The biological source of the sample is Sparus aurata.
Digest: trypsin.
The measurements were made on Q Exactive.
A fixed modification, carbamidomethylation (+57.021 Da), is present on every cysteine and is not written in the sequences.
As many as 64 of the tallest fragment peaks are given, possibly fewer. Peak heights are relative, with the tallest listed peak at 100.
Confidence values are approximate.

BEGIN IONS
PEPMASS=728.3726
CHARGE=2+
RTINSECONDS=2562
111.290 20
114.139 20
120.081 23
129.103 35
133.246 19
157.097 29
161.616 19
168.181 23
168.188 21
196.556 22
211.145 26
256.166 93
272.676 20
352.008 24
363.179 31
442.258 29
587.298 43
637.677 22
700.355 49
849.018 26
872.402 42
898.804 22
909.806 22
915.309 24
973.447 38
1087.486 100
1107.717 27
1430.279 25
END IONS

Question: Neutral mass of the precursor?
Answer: (m/z − 1.00728) × 2 = 1454.731 Da.

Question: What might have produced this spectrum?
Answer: GVVINTGDHTVMGR (secure)

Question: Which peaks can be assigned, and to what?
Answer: 129.103 a2, 157.097 b2, 256.166 b3, 363.179 y3, 700.355 y6, 872.402 y8, 973.447 y9, 1087.486 y10